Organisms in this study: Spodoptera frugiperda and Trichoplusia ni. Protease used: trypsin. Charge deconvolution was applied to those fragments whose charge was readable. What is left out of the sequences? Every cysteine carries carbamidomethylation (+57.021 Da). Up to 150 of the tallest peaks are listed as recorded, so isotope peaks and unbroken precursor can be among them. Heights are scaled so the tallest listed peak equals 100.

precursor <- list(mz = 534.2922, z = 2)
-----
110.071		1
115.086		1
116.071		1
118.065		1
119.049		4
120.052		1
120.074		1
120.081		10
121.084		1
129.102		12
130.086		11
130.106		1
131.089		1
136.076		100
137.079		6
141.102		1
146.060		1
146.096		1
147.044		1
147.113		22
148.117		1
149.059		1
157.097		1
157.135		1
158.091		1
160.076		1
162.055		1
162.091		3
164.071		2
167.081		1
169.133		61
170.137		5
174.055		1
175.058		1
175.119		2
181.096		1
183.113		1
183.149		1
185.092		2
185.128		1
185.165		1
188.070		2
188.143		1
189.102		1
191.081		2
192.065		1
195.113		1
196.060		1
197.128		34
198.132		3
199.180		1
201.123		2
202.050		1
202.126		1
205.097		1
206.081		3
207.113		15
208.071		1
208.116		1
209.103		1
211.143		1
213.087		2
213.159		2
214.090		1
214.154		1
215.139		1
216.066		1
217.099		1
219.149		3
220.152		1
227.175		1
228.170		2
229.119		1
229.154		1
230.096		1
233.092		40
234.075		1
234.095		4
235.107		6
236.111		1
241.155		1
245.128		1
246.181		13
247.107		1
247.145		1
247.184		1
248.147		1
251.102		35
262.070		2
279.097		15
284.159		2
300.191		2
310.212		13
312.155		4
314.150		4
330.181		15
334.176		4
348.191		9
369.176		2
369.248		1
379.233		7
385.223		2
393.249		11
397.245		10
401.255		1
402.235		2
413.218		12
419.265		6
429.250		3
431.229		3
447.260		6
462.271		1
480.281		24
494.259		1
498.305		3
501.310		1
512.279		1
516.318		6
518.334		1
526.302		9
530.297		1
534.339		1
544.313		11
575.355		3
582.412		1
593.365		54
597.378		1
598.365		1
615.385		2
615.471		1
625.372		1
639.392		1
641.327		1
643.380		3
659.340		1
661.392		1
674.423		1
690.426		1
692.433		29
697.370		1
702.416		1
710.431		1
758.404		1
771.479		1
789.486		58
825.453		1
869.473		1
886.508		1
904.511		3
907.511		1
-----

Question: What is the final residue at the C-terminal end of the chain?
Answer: It is lysine (K).

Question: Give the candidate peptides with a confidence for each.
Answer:
1. YDPVLSFVK, 99%

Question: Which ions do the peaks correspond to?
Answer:
  120.081 imm(F)
  121.084 imm(F) isotope
  129.102 y1-H2O
  130.086 y1-NH3
  130.106 y1-H2O isotope
  131.089 y1-NH3 isotope
  136.076 imm(Y)
  137.079 imm(Y) isotope
  147.113 y1
  148.117 y1 isotope
  169.133 int(PV-CO)
  170.137 int(PV-CO) isotope
  183.113 int(LS-H2O)
  185.092 int(DP-CO)
  185.165 int(VL-CO)
  197.128 int(PV)
  198.132 int(PV) isotope
  201.123 int(LS)
  202.126 int(LS) isotope
  207.113 int(SF-CO)
  208.116 int(SF-CO) isotope
  213.087 int(DP)
  213.159 int(VL)
  214.090 int(DP) isotope
  217.099 int(SF-H2O)
  219.149 int(FV-CO)
  220.152 int(FV-CO) isotope
  228.170 y2-H2O
  229.154 y2-NH3
  235.107 int(SF)
  236.111 int(SF) isotope
  246.181 y2
  247.145 int(FV)
  247.184 y2 isotope
  248.147 int(FV) isotope
  251.102 a2
  279.097 b2
  300.191 int(VLS)
  310.212 int(PVL)
  312.155 int(DPV)
  330.181 int(LSF-H2O)
  334.176 int(SFV)
  348.191 int(LSF)
  393.249 y3
  397.245 int(PVLS)
  447.260 int(VLSF)
  462.271 y4-H2O
  480.281 y4
  544.313 int(PVLSF)
  575.355 y5-H2O
  593.365 y5
  643.380 int(PVLSFV)
  674.423 y6-H2O
  692.433 y6
  771.479 y7-H2O
  789.486 y7
  886.508 y8-H2O
  904.511 y8

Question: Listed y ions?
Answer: y1, y2, y3, y4, y5, y6, y7 and y8.

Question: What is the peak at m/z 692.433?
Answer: mz=692.433; ion=y6; description=the last 6 residues (VLSFVK), charge 1+

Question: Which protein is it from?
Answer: SFRICE_016220 (SFRICE_016220, A0A2H1W2I8, Spodoptera frugiperda), residues 241 to 249 (shared; other genes: 1).